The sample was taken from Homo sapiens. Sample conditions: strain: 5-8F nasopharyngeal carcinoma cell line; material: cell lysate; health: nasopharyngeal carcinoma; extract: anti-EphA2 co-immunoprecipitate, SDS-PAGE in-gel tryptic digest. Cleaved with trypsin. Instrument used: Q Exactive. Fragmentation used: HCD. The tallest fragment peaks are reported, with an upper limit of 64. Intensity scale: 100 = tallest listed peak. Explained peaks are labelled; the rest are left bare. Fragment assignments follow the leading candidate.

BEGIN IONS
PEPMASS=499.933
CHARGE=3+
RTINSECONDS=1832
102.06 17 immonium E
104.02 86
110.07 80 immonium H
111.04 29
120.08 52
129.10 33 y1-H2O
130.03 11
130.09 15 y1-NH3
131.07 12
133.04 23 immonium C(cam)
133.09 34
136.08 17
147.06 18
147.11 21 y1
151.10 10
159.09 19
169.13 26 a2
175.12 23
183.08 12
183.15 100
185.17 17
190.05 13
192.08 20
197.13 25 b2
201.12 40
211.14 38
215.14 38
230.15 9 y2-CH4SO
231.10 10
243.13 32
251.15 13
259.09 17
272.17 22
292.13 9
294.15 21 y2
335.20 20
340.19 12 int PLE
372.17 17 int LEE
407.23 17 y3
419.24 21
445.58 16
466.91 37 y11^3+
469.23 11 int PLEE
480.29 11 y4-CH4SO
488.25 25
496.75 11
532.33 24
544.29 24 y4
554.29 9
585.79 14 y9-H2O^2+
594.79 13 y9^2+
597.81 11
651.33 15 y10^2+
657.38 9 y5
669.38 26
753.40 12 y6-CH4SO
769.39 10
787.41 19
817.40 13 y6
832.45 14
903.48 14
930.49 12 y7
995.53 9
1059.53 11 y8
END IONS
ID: VPLEELC[+57.0215]LHIM[+15.9949]K [0.99]
Chemical formula: C66H112N16O19S2
Calculated monoisotopic mass: 1496.7731 Da
Intensity explained: 35%
Bond coverage: 11 of 11
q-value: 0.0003
Protein match: ATP-dependent RNA helicase DHX29 (DHX29, Q7Z478)